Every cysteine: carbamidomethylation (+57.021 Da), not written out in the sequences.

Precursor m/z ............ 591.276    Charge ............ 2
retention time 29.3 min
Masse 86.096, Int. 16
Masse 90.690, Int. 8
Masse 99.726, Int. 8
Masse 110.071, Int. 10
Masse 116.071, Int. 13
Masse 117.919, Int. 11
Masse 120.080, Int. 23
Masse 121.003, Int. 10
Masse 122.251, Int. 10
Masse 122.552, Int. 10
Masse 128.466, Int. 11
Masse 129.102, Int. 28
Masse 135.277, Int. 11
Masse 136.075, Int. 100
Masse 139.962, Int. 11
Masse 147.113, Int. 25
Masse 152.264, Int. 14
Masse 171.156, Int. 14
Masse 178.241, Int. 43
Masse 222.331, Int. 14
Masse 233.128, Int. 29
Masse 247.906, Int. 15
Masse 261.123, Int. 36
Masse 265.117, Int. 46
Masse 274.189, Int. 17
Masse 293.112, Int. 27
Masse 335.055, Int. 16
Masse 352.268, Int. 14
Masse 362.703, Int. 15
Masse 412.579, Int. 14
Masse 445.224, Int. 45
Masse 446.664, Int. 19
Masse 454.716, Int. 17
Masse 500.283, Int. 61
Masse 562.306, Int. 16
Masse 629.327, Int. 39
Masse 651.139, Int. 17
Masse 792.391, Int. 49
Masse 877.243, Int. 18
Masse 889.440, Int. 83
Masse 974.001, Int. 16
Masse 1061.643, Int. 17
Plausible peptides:
1. YEPYEPEVR | 0.99
PTMs: none
Chemical formula: C54H76N12O18
Matched intensity: 52%
Bond coverage: 5 of 8
Measured neutral mass: 1180.537 Da
Order not shown by the fragments: Y1-E2, P6-E7, V8-R9
Matched peaks: y2 = 274.189, y4 = 500.283, y5 = 629.327, y6 = 792.391, y7 = 889.440, y7 2+ = 445.224, b2 = 293.112, a2 = 265.117, int. PY-CO = 233.128, int. PY = 261.123, Imm-Y = 136.075

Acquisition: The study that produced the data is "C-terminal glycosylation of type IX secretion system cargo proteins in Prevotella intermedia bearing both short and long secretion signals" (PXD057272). The sample was sourced from Prevotella intermedia ATCC 25611 = DSM 20706. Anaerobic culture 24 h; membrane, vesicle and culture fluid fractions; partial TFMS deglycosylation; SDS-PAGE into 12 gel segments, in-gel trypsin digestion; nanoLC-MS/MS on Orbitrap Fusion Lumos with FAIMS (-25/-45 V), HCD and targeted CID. Experimental condition: strain: ATCC 25611; medium: brain-heart infusion and tryptic soy broth with hemin, vitamin K and cysteine; time: 24 h growth. Enzyme: trypsin. The data come from Orbitrap Fusion Lumos.